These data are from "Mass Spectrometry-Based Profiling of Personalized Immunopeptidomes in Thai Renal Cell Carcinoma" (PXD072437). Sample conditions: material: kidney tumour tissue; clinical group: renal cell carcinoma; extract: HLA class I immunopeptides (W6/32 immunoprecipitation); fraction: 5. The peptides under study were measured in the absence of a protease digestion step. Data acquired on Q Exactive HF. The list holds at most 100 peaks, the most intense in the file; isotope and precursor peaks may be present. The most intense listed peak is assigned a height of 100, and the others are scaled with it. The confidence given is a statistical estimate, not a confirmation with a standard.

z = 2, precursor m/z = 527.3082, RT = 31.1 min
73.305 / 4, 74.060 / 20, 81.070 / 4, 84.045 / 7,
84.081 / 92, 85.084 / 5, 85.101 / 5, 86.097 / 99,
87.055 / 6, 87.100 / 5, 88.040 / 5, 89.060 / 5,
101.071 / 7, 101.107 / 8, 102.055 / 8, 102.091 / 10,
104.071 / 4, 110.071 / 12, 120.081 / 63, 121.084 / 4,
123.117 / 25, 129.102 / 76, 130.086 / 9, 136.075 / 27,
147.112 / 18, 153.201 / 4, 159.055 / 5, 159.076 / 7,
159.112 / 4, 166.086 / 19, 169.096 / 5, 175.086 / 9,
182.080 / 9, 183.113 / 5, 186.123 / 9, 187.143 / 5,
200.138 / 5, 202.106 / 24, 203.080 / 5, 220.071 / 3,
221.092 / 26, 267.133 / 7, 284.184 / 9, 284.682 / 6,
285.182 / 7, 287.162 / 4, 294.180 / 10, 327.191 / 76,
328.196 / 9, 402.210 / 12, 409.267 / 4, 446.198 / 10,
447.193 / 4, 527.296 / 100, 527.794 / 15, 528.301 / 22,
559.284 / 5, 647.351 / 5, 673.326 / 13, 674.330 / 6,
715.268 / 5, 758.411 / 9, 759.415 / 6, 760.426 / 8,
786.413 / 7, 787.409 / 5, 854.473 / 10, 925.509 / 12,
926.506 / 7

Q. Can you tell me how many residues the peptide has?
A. The peptide is 9 residues long.

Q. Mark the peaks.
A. 147.11 y1 +K | 294.18 y2 +F | 854.47 y7 | 925.51 y8 +A | 200.14 b2 +KA | 647.35 b6 | 760.43 b7 +I | 129.10 y1-18 | 130.09 y1-17 | 183.11 b2-17 | 101.11 a1 | 84.08 K-17 immonium | 86.10 L/I immonium | 87.06 N immonium | 120.08 F immonium | 85.08 K-17 immonium M+1 | 87.10 L/I immonium M+1 | 121.08 F immonium M+1 | 926.51 y8 M+1

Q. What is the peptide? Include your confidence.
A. KAFSVNIFK
Confidence: 0.99
Other possibilities: nothing close

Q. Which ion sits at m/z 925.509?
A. The annotation at m/z 925.509 is y8, which stands for the last 8 residues (AFSVNIFK), charge 1+.